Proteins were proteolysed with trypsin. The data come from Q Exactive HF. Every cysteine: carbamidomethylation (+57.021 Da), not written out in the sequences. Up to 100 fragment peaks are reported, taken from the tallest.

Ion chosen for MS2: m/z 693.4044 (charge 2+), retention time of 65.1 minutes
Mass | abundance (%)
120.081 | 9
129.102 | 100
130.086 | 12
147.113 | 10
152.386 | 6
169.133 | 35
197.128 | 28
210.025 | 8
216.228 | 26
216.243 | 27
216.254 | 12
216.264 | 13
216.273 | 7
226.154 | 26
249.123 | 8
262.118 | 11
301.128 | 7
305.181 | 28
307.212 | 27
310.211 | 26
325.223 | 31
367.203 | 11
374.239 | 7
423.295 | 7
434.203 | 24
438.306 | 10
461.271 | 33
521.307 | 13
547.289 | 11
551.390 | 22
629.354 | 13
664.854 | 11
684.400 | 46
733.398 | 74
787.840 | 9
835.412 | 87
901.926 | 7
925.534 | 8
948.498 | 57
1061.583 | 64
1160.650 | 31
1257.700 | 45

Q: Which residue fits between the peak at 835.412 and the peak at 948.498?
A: The spacing of 113.086 matches leucine or isoleucine (L/I), whose residue mass is 113.084.

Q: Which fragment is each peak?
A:
- 147.113: y1
- 305.181: y3
- 461.271: y5
- 835.412: y9
- 948.498: y10
- 1061.583: y11
- 1160.650: y12
- 1257.700: y13
- 629.354: y13^2
- 226.154: b2
- 325.223: b3
- 438.306: b4
- 551.390: b5
- 925.534: b9
- 129.102: y1-H2O
- 130.086: y1-NH3
- 307.212: b3-H2O
- 684.400: p-H2O^2
- 169.133: internal PV-CO
- 197.128: internal PV
- 310.211: internal PVL
- 423.295: internal PVLL

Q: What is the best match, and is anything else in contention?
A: KPVLLSATDGVGTK
Posterior probability: 99%

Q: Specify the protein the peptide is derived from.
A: Phosphoribosylformylglycinamidine cyclo-ligase (purM, B9L7H3, Nautilia profundicola), residues 54 to 67.

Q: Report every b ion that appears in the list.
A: b2, b3, b4, b5 and b9.